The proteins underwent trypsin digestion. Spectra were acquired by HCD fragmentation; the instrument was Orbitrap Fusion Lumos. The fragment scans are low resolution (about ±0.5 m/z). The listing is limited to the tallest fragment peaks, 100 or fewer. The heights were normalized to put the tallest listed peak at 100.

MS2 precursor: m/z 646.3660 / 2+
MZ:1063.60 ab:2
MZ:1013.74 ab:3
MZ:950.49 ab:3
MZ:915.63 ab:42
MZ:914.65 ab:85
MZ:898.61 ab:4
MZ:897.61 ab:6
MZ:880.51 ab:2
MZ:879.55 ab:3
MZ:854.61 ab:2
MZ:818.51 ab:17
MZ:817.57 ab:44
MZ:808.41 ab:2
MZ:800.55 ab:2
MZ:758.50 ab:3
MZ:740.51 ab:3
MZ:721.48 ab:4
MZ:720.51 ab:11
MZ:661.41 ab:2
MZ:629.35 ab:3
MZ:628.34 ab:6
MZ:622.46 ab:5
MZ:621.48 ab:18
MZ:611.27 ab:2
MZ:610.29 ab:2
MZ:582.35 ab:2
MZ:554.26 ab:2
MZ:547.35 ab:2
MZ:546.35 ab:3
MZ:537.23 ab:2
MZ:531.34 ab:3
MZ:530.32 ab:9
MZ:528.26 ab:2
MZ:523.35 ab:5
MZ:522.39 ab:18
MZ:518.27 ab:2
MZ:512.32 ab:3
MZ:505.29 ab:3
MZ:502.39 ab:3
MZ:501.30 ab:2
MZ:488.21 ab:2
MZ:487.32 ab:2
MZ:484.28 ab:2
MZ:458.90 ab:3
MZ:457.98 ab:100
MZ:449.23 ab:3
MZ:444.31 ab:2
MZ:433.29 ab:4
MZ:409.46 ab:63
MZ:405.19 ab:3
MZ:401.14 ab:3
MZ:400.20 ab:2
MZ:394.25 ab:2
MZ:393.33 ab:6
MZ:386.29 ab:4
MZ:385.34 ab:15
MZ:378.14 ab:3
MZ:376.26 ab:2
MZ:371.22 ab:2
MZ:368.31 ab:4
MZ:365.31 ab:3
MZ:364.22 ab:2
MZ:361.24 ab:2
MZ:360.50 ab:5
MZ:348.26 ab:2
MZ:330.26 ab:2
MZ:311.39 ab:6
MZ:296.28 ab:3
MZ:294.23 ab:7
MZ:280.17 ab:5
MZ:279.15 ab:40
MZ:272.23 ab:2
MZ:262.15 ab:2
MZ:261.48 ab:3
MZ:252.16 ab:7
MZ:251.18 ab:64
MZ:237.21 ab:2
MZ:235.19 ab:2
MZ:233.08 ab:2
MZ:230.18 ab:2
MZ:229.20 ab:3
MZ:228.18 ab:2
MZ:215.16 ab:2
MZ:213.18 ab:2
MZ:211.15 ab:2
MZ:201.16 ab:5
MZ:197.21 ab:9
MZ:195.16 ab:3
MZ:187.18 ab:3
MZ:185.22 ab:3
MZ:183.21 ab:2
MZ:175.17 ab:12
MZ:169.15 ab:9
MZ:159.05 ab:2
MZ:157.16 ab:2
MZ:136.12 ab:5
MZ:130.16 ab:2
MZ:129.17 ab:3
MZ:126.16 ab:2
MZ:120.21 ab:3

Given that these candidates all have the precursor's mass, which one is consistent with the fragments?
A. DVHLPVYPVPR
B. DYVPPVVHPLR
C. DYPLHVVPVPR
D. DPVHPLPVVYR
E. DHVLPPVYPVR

B: DYVPPVVHPLR.

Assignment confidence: firm, 99%
Ions assigned: Y immonium 136.12; y1 175.17; a2 251.18; b2 279.15; y3-NH3 368.31; b3 378.14; y3 385.34; y3 iso1 386.29; y7++ 409.46; y8++ 457.98; y4 522.39; y4 iso1 523.35; b5-H2O 554.26; y5 621.48; y5 iso1 622.46; y6 720.51; y6 iso1 721.48; y7-NH3 800.55; y7 817.57; y7 iso1 818.51; a8 879.55; y8-NH3 897.61; y8-NH3 iso1 898.61; y8 914.65; y8 iso1 915.63; y9 1013.74